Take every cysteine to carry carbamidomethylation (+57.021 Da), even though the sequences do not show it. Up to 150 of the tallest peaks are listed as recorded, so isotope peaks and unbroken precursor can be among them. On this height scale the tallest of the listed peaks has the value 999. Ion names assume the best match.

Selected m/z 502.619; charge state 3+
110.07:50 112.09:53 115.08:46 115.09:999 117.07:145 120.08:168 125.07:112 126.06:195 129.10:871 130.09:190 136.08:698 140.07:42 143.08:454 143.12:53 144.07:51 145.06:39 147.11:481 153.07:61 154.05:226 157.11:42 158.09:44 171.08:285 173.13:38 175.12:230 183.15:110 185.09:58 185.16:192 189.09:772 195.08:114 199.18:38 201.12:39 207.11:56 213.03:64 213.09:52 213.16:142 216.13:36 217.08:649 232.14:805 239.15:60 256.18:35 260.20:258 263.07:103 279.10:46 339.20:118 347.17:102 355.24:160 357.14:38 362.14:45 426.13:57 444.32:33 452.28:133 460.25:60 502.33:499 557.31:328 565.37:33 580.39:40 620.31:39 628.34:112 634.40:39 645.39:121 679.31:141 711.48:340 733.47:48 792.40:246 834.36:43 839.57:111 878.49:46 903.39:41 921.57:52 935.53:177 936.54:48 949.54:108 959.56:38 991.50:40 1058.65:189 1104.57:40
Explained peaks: 175.12 y1 +R | 232.14 y2 +G | 347.17 y3 +D | 460.25 y4 +L | 557.31 y5 +P | 628.34 y6 +A | 935.53 y9 +PPL | 645.39 y12^2 +VVR | 217.08 b2 +SE | 878.49 b8 | 949.54 b9 +A | 157.11 y1-H2O | 158.09 y1-NH3 | 189.09 a2 | 355.24 int. VVR | 112.09 imm R-NH3
Potential peptides: {"SEVVRPPLAPLDGR": 0.99}
Modified residues: none; Molecular formula: C66H112N20O20; Calculated monoisotopic mass: 1504.8362 Da

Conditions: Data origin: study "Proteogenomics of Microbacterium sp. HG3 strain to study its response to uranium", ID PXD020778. The sample under study is from Microbacterium sp. Sample details: strain: HG3. Peptides were generated by digestion with trypsin. Data were collected on Q Exactive HF.